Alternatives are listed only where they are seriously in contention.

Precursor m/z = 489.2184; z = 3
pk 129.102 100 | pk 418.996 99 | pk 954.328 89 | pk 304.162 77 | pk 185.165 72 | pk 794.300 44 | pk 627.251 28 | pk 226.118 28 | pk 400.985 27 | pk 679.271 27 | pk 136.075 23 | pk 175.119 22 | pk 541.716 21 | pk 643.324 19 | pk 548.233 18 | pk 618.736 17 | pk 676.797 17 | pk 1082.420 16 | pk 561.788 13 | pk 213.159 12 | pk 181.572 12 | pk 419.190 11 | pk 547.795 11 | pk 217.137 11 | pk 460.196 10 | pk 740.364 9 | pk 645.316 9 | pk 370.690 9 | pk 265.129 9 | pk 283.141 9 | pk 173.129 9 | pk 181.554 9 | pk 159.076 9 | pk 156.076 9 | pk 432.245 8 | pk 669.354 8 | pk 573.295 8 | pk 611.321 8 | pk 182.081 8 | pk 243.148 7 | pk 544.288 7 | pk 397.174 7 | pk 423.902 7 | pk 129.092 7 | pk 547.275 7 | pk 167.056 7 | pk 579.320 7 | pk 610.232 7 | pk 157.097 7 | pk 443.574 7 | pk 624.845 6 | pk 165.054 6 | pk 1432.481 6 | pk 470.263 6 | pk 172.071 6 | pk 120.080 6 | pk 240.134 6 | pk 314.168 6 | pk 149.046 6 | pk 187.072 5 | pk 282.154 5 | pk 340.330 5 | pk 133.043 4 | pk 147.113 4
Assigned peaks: y1 +R = 175.119, y2 +E = 304.162, y3 +D = 419.190, y4 +E = 548.233, y5 +M = 679.271, y6 +D = 794.300, y7 +C(cam) = 954.328, y8 +K = 1082.420, y8++ = 541.716, y10++ +GN = 627.251, b2 +LV = 213.159, y10-NH3++ = 618.736, a2 = 185.165, VG-CO internal = 129.102, VG internal = 157.097, GN internal = 172.071, GNKC(cam) internal = 460.196, imm. C(cam) = 133.043
Top hit: LVGNKC(cam)DMEDER
Probability: 0.99
Next best: nothing close
Calculated monoisotopic mass: 1464.6337 Da
Explained intensity: 53%
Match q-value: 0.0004
Specificity: one end was not made by the enzyme
Stretches of unproven order: L1-V2, G3-N4

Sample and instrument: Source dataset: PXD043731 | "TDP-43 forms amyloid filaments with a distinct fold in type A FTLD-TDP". The sample analysed here came from Homo sapiens. The digesting enzyme was chymotrypsin. The instrument in this experiment was Orbitrap Eclipse; ions were fragmented by HCD.